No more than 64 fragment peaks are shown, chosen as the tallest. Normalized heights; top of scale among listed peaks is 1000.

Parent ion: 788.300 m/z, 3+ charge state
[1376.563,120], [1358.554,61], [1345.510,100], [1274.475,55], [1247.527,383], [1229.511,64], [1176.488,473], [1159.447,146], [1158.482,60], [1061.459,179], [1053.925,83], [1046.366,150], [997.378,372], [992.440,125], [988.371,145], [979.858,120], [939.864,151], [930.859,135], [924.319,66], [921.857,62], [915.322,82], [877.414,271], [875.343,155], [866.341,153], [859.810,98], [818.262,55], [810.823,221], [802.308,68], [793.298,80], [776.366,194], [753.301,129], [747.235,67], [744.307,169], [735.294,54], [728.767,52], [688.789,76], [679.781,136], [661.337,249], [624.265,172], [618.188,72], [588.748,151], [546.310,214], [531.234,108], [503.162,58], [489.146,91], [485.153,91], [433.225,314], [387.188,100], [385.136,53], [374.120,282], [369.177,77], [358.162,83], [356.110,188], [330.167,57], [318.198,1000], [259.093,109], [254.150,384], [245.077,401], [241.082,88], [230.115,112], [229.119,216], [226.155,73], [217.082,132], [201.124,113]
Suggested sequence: GTLDEEDEEADS(+79.97)DTDDIDHR(+6.02)
Estimated confidence: 99%
Runners-up: -
Molecular formula: C82[13C]6H134N25O49P
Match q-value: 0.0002
Protein's organism: Homo sapiens
Observed mass: 2361.878 Da
Fragment annotation: 201.124 -> int LD-CO, 217.082 -> int DT, 229.119 -> int LD, 241.082 -> int EE-H2O, 245.077 -> int DE, 254.150 -> b3-H2O, 259.093 -> int EE, 318.198 -> y2, 330.167 -> int TLD, 356.110 -> int DEE-H2O, 358.162 -> int LDE, 369.177 -> b4-H2O, 374.120 -> int DEE, 387.188 -> b4, 433.225 -> y3, 489.146 -> int DEED, 503.162 -> int EEDE, 531.234 -> y9-H3PO4^2, 546.310 -> y4, 588.748 -> y10-H3PO4^2, 624.265 -> y11-H3PO4^2, 661.337 -> y5, 688.789 -> y12-H3PO4^2, 728.767 -> y12-H2O^2, 753.301 -> y13-H3PO4^2, 776.366 -> y6, 793.298 -> y13-H2O^2, 810.823 -> y14-H3PO4^2, 859.810 -> y14^2, 875.343 -> y15-H3PO4^2, 877.414 -> y7, 915.322 -> y15-H2O^2, 939.864 -> y16-H3PO4^2, 979.858 -> y16-H2O^2, 992.440 -> y8, 997.378 -> y17-H3PO4^2, 1046.366 -> y17^2, 1053.925 -> y18-H3PO4^2, 1061.459 -> y9-H3PO4, 1159.447 -> y9, 1176.488 -> y10-H3PO4, 1247.527 -> y11-H3PO4, 1274.475 -> y10, 1345.510 -> y11, 1376.563 -> y12-H3PO4

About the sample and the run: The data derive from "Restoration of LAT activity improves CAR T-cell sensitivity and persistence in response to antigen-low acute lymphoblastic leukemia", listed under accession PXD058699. Sample organism: Homo sapiens. Sample details: strain: Jurkat (CD22BBz CAR clone) co-incubated with NALM6; material: cells; time: 15 min co-incubation; extract: phosphopeptides (TiO2 and Fe-NTA enrichment); fraction: high pH fraction 6. Proteolysis: trypsin. Instrument = Q Exactive HF-X; fragmentation = HCD.